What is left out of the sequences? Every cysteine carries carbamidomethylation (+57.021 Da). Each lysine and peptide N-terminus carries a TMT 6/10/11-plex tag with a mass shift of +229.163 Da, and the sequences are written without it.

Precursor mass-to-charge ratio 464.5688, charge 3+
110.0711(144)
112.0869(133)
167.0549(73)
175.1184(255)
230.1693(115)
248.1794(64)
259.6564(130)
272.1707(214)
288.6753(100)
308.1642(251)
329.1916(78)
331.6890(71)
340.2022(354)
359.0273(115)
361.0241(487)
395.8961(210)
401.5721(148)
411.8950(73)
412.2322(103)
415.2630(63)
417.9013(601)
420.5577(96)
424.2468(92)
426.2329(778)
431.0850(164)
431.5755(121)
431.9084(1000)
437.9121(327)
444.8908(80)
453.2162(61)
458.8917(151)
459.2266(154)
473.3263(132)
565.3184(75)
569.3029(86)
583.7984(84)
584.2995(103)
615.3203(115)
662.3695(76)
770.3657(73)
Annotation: 175.1184 y1; 272.1707 y2; 329.1916 y3; 340.2022 y6^2+; 565.3184 y5-NH3; 662.3695 y6-NH3; 331.6890 y6-NH3^2+; 615.3203 b3-H3PO4; 308.1642 b3-H3PO4^2+; 431.9084 precursor-H3PO4^3+; 458.8917 precursor-NH3^3+; 112.0869 Imm-R-NH3; 230.1693 tag ion; 459.2266 precursor-NH3^3+ isotope
What it could be: {"RCS[+79.9663]PPRGPR": "99%"}
Modifications: phosphorylation on S3 | Monoisotopic mass: 1390.6856 Da | Explained intensity: 40% | Cleavages seen: 4 of 8 | Protein match: Tyrosine-protein phosphatase non-receptor type 12 isoform X5 (ptpn12, A0AC58J5Y7) | Position in protein: 578-586 | Neutral mass: 1390.685 Da

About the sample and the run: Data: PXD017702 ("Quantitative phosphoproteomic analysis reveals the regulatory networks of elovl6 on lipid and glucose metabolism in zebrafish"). The material is from Danio rerio. Liver lysis in 8 M urea, trypsin digestion, TMT labelling and pooling, high-pH reverse-phase fractionation into 6 fractions, IMAC phosphopeptide enrichment; nanoLC (EASY-nLC 1000) Q Exactive Plus DDA, HCD. Experimental condition: material: liver; extract: IMAC phosphopeptide enrichment; tmt mix: wild type and elovl6 knockout livers. Digested with trypsin. The instrument was Q Exactive Plus, and the fragmentation method was HCD.